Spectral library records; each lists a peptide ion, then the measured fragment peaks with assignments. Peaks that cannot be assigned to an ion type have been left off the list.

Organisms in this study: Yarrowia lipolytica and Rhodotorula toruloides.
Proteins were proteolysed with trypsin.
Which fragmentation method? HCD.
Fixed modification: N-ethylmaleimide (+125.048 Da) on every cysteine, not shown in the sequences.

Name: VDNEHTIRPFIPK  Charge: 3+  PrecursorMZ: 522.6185
110.071[0.04] (Imm-H)
120.080[0.19] (Imm-F)
129.102[0.10] (y1-H2O)
147.112[0.08] (y1)
187.107[0.10] (a2)
215.102[0.13] (b2)
226.155[0.13] (y2-H2O)
244.165[0.52] (y2)
451.254[0.15] (y11(3+))
483.243[0.05] (b8(2+))
486.306[0.06] (y8(2+))
489.596[0.26] (y12(3+))
516.615[0.12] (prec-H2O(3+))
531.771[0.04] (b9(2+))
545.827[0.05] (y9-H2O(2+))
554.831[0.23] (y9(2+))
596.299[0.03] (b10-H2O(2+))
605.303[0.35] (b10(2+))
610.350[0.05] (y10-H2O(2+))
619.356[0.10] (y10(2+))
652.839[0.05] (b11-H2O(2+))
661.846[0.48] (b11(2+))
667.370[0.06] (y11-H2O(2+))
667.863[0.05] (y11-NH3(2+))
676.377[0.48] (y11(2+))
710.366[0.04] (b12(2+))
724.886[0.10] (y12-H2O(2+))
733.890[1.00] (y12(2+))
870.554[0.04] (y7)
971.597[0.09] (y8)
1209.593[0.04] (b10)
Confidence: very strong

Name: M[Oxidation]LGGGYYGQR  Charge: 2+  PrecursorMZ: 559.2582
136.075[0.06] (Imm-Y)
143.117[0.06] (internal-LG-CO)
171.113[0.05] (internal-LG)
175.118[0.07] (y1)
197.128[0.03] (b2-CH4SO)
233.131[0.51] (a2)
254.149[0.02] (b3-CH4SO)
261.126[0.19] (b2)
318.149[0.03] (b3)
360.199[0.09] (y3)
523.261[0.13] (y4)
527.260[0.13] (prec-CH4SO(2+))
686.332[0.04] (y5)
743.343[0.06] (y6)
800.368[0.19] (y7)
857.390[1.00] (y8)
970.475[0.12] (y9)
Confidence: very strong